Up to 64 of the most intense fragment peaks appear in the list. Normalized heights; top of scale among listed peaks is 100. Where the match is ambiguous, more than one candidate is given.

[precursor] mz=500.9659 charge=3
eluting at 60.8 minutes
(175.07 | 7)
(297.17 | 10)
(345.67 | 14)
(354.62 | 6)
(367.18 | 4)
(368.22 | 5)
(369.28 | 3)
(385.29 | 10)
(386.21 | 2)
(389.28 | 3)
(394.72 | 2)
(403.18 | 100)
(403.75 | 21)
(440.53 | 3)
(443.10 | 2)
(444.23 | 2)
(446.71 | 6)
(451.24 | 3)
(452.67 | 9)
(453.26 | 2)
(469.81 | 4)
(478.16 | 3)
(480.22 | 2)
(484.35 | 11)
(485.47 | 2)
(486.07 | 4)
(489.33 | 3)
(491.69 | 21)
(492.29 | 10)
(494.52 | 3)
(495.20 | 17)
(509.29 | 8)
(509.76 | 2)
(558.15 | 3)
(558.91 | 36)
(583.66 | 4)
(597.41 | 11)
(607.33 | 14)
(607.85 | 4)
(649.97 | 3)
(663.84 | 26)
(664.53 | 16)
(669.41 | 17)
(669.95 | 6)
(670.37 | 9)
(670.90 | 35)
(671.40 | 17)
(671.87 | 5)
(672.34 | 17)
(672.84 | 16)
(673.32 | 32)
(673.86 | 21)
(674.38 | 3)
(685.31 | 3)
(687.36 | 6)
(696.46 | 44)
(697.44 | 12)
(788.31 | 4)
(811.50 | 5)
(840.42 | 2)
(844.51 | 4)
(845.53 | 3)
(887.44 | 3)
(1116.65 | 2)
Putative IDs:
1. [TMTpro]-NRDDVLVPLR (0.99)
Modified residues: a TMTpro tag on the N-terminus
Precursor error: +0.9 ppm
Matched intensity: 54%
Bonds covered: 7 of 9
Protein match: Siderophore biosynthesis non-ribosomal peptide synthetase modules, Bacillibactin synthetase component F (KY5_0303c, A0A291Q0R2)
Location: 1053-1062
Taxon: Streptomyces formicae
Measured neutral mass: 1499.876 Da
Stretches of unproven order: N1-D3
Fragment assignments: y1 at 175.07 | y3 at 385.29 | y4 at 484.35 | y5 at 597.41 | y6 at 696.46 | y7 at 811.50 | b3^2+ at 345.67 | b4^2+ at 403.18 | b5^2+ at 452.67 | b6^2+ at 509.29 | b7 at 1116.65 | b7^2+ at 558.91 | b8^2+ at 607.33 | b9^2+ at 663.84 | y3-NH3 at 368.22 | b3-NH3 at 673.32 | b4-NH3 at 788.31 | prec-H2O^3+ at 495.20 | y3 M+1 at 386.21 | y4 M+1 at 485.47 | y6 M+1 at 697.44

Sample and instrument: Organism of origin: Streptomyces formicae. Conditions of this sample: material: whole-cell biomass; medium: SFM agar; time: 5 days growth. The protease here was trypsin. Acquisition details: instrument Orbitrap Eclipse, fragmentation CID. The fragment scans are low resolution (about ±0.5 m/z).